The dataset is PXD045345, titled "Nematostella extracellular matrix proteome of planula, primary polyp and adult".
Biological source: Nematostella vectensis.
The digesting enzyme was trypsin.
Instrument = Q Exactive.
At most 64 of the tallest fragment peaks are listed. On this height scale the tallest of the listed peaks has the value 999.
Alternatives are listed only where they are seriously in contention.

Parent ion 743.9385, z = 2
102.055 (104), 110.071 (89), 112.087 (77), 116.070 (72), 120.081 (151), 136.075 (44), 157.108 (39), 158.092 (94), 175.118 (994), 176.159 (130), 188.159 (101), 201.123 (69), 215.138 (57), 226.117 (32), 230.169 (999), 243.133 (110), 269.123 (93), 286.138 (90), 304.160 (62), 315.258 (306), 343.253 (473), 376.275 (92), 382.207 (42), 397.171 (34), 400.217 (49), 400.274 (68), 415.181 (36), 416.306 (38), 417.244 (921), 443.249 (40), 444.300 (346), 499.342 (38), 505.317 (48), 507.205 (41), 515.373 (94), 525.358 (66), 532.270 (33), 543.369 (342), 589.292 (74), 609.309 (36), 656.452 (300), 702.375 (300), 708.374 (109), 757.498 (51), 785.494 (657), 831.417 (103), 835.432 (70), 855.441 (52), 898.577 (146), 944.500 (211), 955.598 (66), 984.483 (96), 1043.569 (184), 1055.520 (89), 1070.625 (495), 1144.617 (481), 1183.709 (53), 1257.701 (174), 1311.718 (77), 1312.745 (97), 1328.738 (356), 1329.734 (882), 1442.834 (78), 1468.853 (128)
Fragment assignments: 230.169 intact tag; 175.118 y1; 417.244 y3; 785.494 b5; 1070.625 b8; 1144.617 y10; 343.253 b1; 444.300 b2; 543.369 b3; 315.258 a1; 702.375 y6; 656.452 b4; 944.500 y8; 1043.569 y9; 898.577 b6; 243.133 internal LE; 102.055 imm(E); 831.417 y7; 1312.745 b10; 515.373 a3; 158.092 y1-NH3; 286.138 internal IGD; 112.087 imm(R-NH3); 589.292 y5; 201.123 internal TV; 955.598 b7; 525.358 b3-H2O; 304.160 y2; 215.138 internal LE-CO; 1183.709 b9; 757.498 a5; 400.217 y3-NH3; 443.249 internal TVLE; 157.108 y1-H2O; 416.306 a2; 415.181 internal EIGD; 532.270 y4
First choice: (tmt)-LTVLEIGDLER
Probability: 0.99
Competing matches: nothing close
Theoretical neutral mass: 1485.8605 Da | Precursor error: +1.3 ppm | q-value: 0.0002 | From protein: Nuclear pore complex protein Nup160 (NEMVEDRAFT_v1g178238, A7RI66) | Location: 294-304 | Species: Nematostella vectensis | Measured neutral mass: 1485.862 Da | Order not shown by the fragments: none